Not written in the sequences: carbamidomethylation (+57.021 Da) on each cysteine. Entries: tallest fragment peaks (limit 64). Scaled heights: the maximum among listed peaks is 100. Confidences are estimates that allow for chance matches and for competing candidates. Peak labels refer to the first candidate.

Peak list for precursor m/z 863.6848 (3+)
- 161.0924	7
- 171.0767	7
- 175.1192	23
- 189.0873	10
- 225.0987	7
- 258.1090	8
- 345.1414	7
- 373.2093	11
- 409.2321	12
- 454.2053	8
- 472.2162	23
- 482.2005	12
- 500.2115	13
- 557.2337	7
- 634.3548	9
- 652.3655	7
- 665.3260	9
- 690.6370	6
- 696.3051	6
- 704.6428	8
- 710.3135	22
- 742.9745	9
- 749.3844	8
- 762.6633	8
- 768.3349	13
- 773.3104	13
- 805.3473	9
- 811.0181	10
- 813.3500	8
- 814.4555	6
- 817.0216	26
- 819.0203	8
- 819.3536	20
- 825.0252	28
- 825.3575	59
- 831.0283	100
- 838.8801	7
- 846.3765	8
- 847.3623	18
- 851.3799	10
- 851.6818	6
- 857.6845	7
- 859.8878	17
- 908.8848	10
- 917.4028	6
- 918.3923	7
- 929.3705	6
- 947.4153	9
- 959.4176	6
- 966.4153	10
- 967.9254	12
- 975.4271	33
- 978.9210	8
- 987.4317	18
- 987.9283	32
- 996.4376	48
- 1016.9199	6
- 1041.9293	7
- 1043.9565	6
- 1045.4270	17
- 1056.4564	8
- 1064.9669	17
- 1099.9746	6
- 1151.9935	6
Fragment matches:
  175.1192 y1
  409.2321 y3
  847.3623 y6
  908.8848 y14 2+
  1016.9199 y16 2+
  1045.4270 y17 2+
  189.0873 b2
  500.2115 b5
  557.2337 b6
  773.3104 b8
  929.3705 b17 2+
  634.3548 y5-H3PO4
  749.3844 y6-H3PO4
  665.3260 y11-H3PO4 2+
  859.8878 y14-H3PO4 2+
  917.4028 y15-H3PO4 2+
  967.9254 y16-H3PO4 2+
  996.4376 y17-H3PO4 2+
  1064.9669 y18-H3PO4 2+
  1151.9935 y20-H3PO4 2+
  171.0767 b2-H2O
  258.1090 b3-H2O
  345.1414 b4-H2O
  482.2005 b5-H2O
  1041.9293 b19-H3PO4 2+
  161.0924 a2
  472.2162 a5
  831.0283 precursor-H3PO4 3+
  857.6845 precursor-H2O 3+
  225.0987 internal-SH
ID: STSSHGTDEMESSSYRDRS(+79.97)PHR (40%) / STSSHGTDEMES(+79.97)SSYRDRSPHR (20%) / STSSHGTDEMESS(+79.97)SYRDRSPHR (20%) / STSSHGTDEMESSS(+79.97)YRDRSPHR (15%)
These differ only in where the modification sits.
Measured neutral mass: 2588.033 Da

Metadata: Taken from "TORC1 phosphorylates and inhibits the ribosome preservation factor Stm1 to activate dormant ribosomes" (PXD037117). The study's record names Saccharomyces cerevisiae and Homo sapiens. Experimental condition: extract: phosphopeptides (Fe(III)-IMAC enrichment). The instrument used was Orbitrap Fusion Lumos.